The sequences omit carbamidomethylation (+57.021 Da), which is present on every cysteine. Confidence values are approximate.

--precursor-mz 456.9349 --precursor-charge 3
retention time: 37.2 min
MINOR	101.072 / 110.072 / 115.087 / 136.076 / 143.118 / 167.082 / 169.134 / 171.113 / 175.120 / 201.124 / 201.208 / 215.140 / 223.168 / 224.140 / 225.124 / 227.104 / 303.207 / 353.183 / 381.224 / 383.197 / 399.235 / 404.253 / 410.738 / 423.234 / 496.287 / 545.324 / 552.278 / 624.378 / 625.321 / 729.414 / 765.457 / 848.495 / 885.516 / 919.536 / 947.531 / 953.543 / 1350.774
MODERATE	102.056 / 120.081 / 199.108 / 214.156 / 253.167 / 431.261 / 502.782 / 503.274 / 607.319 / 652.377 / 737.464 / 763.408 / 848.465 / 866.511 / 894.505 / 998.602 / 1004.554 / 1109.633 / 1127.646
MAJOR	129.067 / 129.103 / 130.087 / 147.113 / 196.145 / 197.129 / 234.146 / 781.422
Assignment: QIEIRPEVGISK (very strong)
PTMs: none | Elemental formula: C60H105N17O19 | Share of listed intensity explained: 47% | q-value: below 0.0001 | Source protein: Adenosine deaminase domain-containing protein (HMPREF9195_00683, A0AA87NSR2) | Order not fixed by the main ion series: Q1-I2, P6-V8, G9-I10
What each peak is: {"101.072": "a1", "102.056": "Imm-E", "129.103": "y1-H2O", "130.087": "y1-NH3", "147.113": "y1", "214.156": "a2", "224.140": "b2-H2O", "225.124": "b2-NH3", "234.146": "y2", "353.183": "b3-H2O", "381.224": "int(EIR-H2O)", "399.235": "int(EIR)", "404.253": "y4", "496.287": "int(EIRP)", "502.782": "b9-H2O²⁺", "503.274": "b9-NH3²⁺", "729.414": "y7", "848.465": "b7-H2O", "885.516": "y8", "947.531": "b8-H2O", "998.602": "y9", "1004.554": "b9-H2O", "1109.633": "y10-H2O", "1127.646": "y10"}

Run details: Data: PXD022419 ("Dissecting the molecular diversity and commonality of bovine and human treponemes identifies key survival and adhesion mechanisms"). Conditions of this sample: material: cell pellet. Protein cleavage by trypsin. Run on Q Exactive.